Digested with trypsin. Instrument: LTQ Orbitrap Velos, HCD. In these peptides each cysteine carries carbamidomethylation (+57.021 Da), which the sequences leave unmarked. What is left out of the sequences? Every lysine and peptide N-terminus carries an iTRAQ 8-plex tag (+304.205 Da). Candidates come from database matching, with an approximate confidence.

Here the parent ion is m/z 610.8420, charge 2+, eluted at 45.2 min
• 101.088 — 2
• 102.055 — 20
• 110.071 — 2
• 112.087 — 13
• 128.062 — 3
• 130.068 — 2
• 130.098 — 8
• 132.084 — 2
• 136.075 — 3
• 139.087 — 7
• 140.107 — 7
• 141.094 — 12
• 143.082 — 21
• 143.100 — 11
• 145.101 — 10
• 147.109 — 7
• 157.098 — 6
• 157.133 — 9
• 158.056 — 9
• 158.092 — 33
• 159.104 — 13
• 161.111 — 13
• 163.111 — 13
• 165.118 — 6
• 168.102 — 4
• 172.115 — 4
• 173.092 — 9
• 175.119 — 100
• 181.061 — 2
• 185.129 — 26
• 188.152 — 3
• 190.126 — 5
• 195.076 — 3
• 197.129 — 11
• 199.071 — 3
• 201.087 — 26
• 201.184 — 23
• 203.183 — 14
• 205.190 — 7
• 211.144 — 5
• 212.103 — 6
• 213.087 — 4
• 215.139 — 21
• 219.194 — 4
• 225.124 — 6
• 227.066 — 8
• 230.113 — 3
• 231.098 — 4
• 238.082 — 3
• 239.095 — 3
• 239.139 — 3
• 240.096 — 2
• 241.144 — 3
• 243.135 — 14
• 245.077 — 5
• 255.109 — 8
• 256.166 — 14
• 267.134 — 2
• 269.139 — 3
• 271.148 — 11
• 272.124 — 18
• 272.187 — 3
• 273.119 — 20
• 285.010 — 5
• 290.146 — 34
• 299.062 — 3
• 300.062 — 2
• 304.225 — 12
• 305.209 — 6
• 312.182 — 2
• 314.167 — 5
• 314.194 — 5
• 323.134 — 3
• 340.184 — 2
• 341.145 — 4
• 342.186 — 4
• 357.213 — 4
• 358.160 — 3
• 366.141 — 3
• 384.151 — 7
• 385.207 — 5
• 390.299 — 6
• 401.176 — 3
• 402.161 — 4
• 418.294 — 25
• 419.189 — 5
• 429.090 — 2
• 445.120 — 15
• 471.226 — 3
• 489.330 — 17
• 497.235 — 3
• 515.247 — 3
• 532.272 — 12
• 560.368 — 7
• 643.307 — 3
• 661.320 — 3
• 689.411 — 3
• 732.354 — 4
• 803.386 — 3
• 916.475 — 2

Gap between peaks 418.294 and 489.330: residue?
Spacing 71.036 -> alanine (A), residue mass 71.037.

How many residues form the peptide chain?
8 residues in total.

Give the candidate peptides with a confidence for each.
{"LAAELEDR": "99%"}

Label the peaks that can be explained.
175.119 y(1); 290.146 y(2); 158.092 y(1)-17; 418.294 b(1); 102.055 Imm-E; 273.119 y(2)-17; 272.124 AAE internal; 489.330 b(2); 112.087 Imm-R-17; 532.272 y(4); 560.368 b(3); 305.209 cleaved tag; 390.299 a(1); 314.167 AEL internal; 419.189 y(3); 385.207 AAEL internal; 402.161 y(3)-17; 732.354 y(6); 358.160 y(6)-17^2+; 689.411 b(4); 661.320 y(5); 803.386 y(7); 515.247 y(4)-17; 643.307 y(5)-18; 401.176 y(3)-18

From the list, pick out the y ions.
y1, y2, y3, y4, y5, y6 and y7.

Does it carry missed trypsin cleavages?
Zero.

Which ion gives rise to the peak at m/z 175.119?
m/z: 175.119 | Ion: y(1) | Description: the last residue (R), charge 1+

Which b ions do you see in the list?
b1, b2, b3 and b4.